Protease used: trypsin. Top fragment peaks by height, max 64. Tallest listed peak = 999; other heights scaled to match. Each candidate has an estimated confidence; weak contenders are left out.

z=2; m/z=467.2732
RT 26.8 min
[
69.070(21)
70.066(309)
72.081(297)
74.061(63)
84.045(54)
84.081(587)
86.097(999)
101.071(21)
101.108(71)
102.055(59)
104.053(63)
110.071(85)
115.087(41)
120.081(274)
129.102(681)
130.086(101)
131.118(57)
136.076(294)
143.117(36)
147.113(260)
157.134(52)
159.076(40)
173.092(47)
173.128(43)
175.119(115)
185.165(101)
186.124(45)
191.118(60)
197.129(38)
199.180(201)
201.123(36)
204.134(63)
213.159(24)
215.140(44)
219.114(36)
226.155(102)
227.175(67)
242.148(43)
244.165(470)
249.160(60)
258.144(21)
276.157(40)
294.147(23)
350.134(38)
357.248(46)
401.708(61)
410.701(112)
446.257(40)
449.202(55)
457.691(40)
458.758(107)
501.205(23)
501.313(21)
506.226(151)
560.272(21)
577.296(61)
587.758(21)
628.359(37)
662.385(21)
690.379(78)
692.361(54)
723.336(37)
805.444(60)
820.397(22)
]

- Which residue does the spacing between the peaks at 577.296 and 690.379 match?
  Delta = 113.083; match: leucine or isoleucine (L/I) (residue mass 113.084).

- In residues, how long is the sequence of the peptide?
  Residue count: 8.

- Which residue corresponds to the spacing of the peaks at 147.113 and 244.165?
  The observed gap, 97.052, agrees with the residue mass of proline (P), 97.053.

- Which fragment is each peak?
  m/z 86.10: imm(L/I)
m/z 129.10: y1-H2O
m/z 84.08: imm(K-NH3)
m/z 244.17: y2
m/z 70.07: imm(P)
m/z 72.08: imm(V)
m/z 136.08: imm(Y)
m/z 147.11: y1
m/z 458.76: parent-NH3^2+
m/z 226.16: y2-H2O
m/z 185.17: internal-VL-CO
m/z 130.09: y1-NH3
m/z 690.38: b6
m/z 101.11: a1
m/z 577.30: b5
m/z 805.44: y7
m/z 102.06: imm(E)
m/z 449.20: internal-GEYV
m/z 84.05: imm(E-H2O)
m/z 357.25: y3
m/z 186.12: b2
m/z 350.13: internal-GEY
m/z 213.16: internal-VL
m/z 560.27: b5-NH3
m/z 662.39: a6

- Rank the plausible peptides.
  KGEYVLPK
Assignment confidence: 0.95
Competing matches: none close

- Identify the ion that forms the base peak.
  The peak at m/z 86.097 is assigned to imm(L/I), which represents the immonium ion of leucine or isoleucine.